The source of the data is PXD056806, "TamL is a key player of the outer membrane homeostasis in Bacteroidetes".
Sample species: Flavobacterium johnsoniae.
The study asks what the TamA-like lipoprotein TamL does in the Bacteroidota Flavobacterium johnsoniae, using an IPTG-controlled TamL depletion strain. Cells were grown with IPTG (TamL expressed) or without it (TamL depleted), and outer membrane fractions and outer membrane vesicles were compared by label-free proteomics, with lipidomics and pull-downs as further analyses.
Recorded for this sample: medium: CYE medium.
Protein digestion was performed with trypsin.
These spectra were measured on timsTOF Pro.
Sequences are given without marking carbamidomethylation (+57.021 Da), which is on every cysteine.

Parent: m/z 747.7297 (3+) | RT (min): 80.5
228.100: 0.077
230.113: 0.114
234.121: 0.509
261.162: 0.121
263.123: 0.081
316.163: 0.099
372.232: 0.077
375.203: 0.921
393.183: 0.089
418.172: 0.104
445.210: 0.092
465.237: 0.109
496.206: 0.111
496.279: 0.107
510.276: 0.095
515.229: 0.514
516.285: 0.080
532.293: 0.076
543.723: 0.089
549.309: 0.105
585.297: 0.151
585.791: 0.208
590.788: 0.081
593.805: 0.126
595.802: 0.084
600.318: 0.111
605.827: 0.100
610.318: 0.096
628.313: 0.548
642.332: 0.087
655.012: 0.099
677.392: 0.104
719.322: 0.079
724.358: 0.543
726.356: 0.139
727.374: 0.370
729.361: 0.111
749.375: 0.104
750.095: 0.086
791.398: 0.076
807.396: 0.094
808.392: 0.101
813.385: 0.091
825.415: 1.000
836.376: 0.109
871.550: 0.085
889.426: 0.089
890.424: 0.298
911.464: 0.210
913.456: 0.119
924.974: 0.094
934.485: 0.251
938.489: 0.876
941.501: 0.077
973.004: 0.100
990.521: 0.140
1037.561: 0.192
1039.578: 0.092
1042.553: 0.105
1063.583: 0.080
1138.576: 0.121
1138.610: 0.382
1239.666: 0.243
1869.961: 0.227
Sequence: NFLPSCAVITTVLTNNTFTK
Reliability: secure
Runners-up: none in contention
Modified residues: only the fixed ones
Calculated monoisotopic mass: 2240.1511 Da
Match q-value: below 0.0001
Protein: Lipoprotein (SAMN05444388_101120, A0A1M5FW67)
Position in protein: 76-95
Neutral mass: 2240.167 Da
Order not fixed by the main ion series: N1-F2, P4-C6, A7-V8, T17-K20
Labelled peaks:
234.12,a2
261.16,int(FL)
375.20,b3
418.17,int(SCAV)
496.28,y4
510.28,y9-H2O(2+)
515.23,int(PSCAV)
610.32,y5
628.31,int(PSCAVI)
719.32,b6
724.36,y6
807.40,y7-H2O
808.39,y7-NH3
825.42,y7
889.43,b8
924.97,y17-H2O(2+)
938.49,y8
990.52,y18(2+)
1037.56,y9
1138.61,y10
1239.67,y11